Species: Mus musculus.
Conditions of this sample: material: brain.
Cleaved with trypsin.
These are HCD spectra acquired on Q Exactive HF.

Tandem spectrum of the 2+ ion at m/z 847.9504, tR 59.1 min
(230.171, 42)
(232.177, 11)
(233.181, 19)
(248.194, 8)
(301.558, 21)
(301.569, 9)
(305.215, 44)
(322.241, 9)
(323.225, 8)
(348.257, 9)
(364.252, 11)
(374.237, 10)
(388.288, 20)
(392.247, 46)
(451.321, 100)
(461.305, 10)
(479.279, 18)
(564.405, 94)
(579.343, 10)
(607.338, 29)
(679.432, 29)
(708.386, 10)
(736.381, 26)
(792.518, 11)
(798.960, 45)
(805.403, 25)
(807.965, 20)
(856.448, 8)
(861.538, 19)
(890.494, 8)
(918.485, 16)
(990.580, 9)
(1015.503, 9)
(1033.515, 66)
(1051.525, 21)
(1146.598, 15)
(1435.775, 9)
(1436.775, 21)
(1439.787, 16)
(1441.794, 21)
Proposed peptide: (+304.21)-SSQES(+79.97)LDIK(+304.21)
Match confidence: very high
Calculated monoisotopic mass: 1693.8785 Da; Explained intensity: 67%; Bonds covered: 8 of 8; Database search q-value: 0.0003; Protein: Ribosomal protein S6 kinase delta-1 (Rps6kc1, Q8BLK9); Position in protein: 422-430; Precursor neutral mass: 1693.886 Da
Assignments: y1 451.321; y2 564.405; y3 679.432; y4 792.518; b1 392.247; b2 479.279; b3 607.338; b4 736.381; y5-H3PO4 861.538; y6-H3PO4 990.580; b5-H3PO4 805.403; b6-H3PO4 918.485; b7-H3PO4 1033.515; b8-H3PO4 1146.598; a1 364.252; a3 579.343; a4 708.386; p-H3PO4²⁺ 798.960; cleaved tag 305.215